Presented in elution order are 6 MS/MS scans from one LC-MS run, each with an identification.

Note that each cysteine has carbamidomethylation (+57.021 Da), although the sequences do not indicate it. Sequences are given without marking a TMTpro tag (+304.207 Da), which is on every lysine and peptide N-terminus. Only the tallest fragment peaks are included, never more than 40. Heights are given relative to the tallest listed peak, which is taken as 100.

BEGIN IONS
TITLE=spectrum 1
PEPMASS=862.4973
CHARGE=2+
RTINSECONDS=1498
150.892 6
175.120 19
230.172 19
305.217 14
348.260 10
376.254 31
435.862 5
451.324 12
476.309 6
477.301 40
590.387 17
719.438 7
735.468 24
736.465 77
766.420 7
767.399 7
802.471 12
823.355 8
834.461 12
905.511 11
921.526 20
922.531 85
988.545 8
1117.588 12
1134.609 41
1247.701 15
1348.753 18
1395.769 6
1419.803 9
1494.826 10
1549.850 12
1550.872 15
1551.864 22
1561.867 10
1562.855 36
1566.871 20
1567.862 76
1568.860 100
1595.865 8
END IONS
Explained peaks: 175.120 [y1 +R]; 736.465 [y3 +KE]; 922.531 [y5 +AD]; 1134.609 [y7 +PD]; 1247.701 [y8 +L]; 1348.753 [y9 +T]; 376.254 [b1 +A]; 477.301 [b2 +T]; 590.387 [b3 +L]; 802.471 [b5 +PD]; 988.545 [b7 +AD]; 719.438 [y3-NH3]; 834.461 [y4-NH3]; 905.511 [y5-NH3]; 1117.588 [y7-NH3]; 348.260 [a1]; 305.217 [whole tag]
Peptide candidates: {"ATLPDADKER": 0.99}
Mods: only the fixed ones | Neutral mass: 1722.980 Da | Order not shown by the fragments: P4-D5, A6-D7, K8-E9

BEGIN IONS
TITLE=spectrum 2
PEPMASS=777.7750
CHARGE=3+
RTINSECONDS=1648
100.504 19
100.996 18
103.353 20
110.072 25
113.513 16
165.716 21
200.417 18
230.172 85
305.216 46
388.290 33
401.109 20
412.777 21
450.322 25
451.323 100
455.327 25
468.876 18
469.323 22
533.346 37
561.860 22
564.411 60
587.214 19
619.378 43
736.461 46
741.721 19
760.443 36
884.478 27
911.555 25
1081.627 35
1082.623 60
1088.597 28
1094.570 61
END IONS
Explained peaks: 451.323 [y1 +K]; 564.411 [y2 +L]; 736.461 [y4 +GD]; 1094.570 [y8]; 412.777 [b2++ +KS]; 469.323 [b3++ +I]; 533.346 [b4++ +Q]; 561.860 [b5++ +G]; 619.378 [b6++ +D]; 305.216 [whole tag]
Peptide candidates: {"KSIQGDGEGDGDLK": 0.99}
Mods: only the fixed ones | Neutral mass: 2330.303 Da | Order not shown by the fragments: K1-S2, G7-D10, G11-D12

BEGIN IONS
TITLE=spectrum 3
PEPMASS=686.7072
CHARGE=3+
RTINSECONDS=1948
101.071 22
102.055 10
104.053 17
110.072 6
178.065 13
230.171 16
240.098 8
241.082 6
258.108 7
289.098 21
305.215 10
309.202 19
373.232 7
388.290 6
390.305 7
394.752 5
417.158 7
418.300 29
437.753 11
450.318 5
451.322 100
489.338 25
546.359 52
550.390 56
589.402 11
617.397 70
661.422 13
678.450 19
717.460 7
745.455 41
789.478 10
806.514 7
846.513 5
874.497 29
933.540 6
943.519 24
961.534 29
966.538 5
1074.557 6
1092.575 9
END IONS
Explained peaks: 451.322 [y1 +K]; 550.390 [y2 +V]; 678.450 [y3 +Q]; 806.514 [y4 +Q]; 966.538 [y5 +C]; 418.300 [b1 +L]; 489.338 [b2 +A]; 546.359 [b3 +G]; 617.397 [b4 +A]; 745.455 [b5 +Q]; 874.497 [b6 +E]; 961.534 [b7 +S]; 1092.575 [b8 +M]; 661.422 [y3-NH3]; 789.478 [y4-NH3]; 943.519 [b7-H2O]; 1074.557 [b8-H2O]; 390.305 [a1]; 589.402 [a4]; 717.460 [a5]; 933.540 [a7]; 240.098 [int QE-H2O]; 258.108 [int QE]; 289.098 [int CQ]; 417.158 [int CQQ]; 101.071 [immonium Q]; 102.055 [immonium E]; 104.053 [immonium M]; 305.215 [whole tag]
Peptide candidates: {"LAGAQESMCQQVK": 0.99}
Mods: only the fixed ones | Neutral mass: 2057.100 Da | Order not shown by the fragments: none

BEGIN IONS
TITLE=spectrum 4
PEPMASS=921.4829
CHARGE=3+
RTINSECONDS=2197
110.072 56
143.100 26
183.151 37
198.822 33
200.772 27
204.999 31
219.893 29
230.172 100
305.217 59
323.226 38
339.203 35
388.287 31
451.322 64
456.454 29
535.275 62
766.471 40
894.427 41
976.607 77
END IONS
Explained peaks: 451.322 [y1 +K]; 766.471 [y4 +EVS]; 976.607 [y6 +PI]; 535.275 [b2 +DD]; 305.217 [whole tag]
Peptide candidates: {"DDWSGSDGKDDPIEVSK": 0.90}
Mods: only the fixed ones | Neutral mass: 2761.427 Da | Order not shown by the fragments: D1-D2, W3-D11, P12-I13, E14-S16

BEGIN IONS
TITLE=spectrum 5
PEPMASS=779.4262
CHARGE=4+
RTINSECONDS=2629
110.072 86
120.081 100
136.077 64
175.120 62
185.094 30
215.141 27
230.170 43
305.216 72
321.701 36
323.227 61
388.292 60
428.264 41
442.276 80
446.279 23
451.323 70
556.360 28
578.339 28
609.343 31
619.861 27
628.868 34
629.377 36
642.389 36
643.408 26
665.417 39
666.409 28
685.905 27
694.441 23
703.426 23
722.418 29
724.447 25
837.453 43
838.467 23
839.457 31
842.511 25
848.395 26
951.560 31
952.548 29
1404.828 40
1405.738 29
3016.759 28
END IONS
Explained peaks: 175.120 [y1 +R]; 446.279 [y4 +GIT]; 609.343 [y5 +Y]; 722.418 [y6 +I]; 837.453 [y7 +D]; 442.276 [b1 +H]; 642.389 [b3 +IS]; 321.701 [b3++]; 665.417 [b7++]; 428.264 [y4-H2O]; 185.094 [int SP]; 215.141 [int IT]; 110.072 [immonium H]; 120.081 [immonium F]; 136.077 [immonium Y]; 305.216 [whole tag]
Peptide candidates: {"HISPSAKPFENGQYLDIYGITR": 0.90}
Mods: only the fixed ones | Neutral mass: 3113.676 Da | Order not shown by the fragments: I2-S3, P4-K7, P8-L15, G19-T21

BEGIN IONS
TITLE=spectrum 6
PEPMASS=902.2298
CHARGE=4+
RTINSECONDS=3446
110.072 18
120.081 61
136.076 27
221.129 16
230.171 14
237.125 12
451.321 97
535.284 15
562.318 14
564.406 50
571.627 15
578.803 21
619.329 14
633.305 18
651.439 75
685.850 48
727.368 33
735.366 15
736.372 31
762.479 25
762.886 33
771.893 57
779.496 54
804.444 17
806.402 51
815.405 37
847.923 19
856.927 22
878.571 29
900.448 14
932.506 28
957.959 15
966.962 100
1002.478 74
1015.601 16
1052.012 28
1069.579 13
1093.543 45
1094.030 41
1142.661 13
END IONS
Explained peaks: 451.321 [y1 +K]; 564.406 [y2 +L]; 651.439 [y3 +S]; 779.496 [y4 +Q]; 878.571 [y5 +V]; 562.318 [b2 +QE]; 804.444 [b4 +LE]; 932.506 [b5 +Q]; 535.284 [b6++ +H]; 578.803 [b7++ +S]; 685.850 [b9++ +VD]; 736.372 [b10++ +T]; 771.893 [b11++ +A]; 815.405 [b12++ +S]; 966.962 [b15++ +TSD]; 1002.478 [b16++ +A]; 1052.012 [b17++ +V]; 762.479 [y4-NH3]; 619.329 [b8-H2O++]; 727.368 [b10-H2O++]; 762.886 [b11-H2O++]; 806.402 [b12-H2O++]; 856.927 [b13-H2O++]; 900.448 [b14-H2O++]; 957.959 [b15-H2O++]; 1093.543 [b18-H2O++]; 1094.030 [b18-NH3++]; 110.072 [immonium H]; 120.081 [immonium F]; 136.076 [immonium Y]
Peptide candidates: {"QELEQHSVDTASTSDAVTFITYVQSLK": 0.99}
Mods: only the fixed ones | Neutral mass: 3604.890 Da | Order not shown by the fragments: Q1-E2, L3-E4, V8-D9, T13-D15, T18-Y22

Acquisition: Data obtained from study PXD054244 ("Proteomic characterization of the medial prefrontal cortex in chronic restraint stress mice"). Sample: Mus musculus. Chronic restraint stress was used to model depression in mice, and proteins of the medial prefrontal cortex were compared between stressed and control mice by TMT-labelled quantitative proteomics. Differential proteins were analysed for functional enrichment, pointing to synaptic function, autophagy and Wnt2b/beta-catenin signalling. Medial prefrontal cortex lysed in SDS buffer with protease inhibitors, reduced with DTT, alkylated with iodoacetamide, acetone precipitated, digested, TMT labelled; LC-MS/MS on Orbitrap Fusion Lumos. Experimental condition: material: medial prefrontal cortex. Protein digestion was performed with trypsin. Recorded on Orbitrap Fusion Lumos.